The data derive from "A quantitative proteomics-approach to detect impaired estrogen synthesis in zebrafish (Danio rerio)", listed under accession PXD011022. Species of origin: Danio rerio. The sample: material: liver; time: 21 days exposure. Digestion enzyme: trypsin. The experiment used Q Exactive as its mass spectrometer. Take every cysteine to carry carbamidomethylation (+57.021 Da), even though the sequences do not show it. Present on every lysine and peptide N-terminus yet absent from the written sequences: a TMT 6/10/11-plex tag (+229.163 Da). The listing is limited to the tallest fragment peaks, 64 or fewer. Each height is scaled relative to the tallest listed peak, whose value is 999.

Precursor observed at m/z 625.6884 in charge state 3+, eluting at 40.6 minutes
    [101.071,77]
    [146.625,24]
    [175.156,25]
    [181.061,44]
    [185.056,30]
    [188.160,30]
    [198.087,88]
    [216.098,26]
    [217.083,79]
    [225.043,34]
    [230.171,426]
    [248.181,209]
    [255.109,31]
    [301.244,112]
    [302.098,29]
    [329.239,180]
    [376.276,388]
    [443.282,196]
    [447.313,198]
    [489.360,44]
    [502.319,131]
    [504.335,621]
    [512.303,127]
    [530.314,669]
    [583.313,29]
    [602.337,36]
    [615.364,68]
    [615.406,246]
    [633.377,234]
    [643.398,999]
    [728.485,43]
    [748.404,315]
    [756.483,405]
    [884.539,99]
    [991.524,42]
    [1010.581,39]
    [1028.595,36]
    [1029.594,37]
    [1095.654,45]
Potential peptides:
  VNSLIQSGVDEGAK (confidence 0.99)
Elemental formula: C75[13C]8H141N19[15N]2O27
Error: -4.3 ppm
Intensity explained: 90%
Cleavages seen: 12 of 13
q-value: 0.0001
Assignments: 376.276 = y1 +K; 447.313 = y2 +A; 504.335 = y3 +G; 633.377 = y4 +E; 748.404 = y5 +D; 991.524 = y8 +SGV; 329.239 = b1 +V; 443.282 = b2 +N; 530.314 = b3 +S; 643.398 = b4 +L; 756.483 = b5 +I; 884.539 = b6 +Q; 1028.595 = b8 +SG; 615.364 = y4-H2O; 512.303 = b3-H2O; 1010.581 = b8-H2O; 301.244 = a1; 502.319 = a3; 615.406 = a4; 728.485 = a5; 198.087 = QS-H2O internal; 216.098 = QS internal; 302.098 = DEG internal; 101.071 = immonium Q; 230.171 = whole tag; 1029.594 = b8 M+1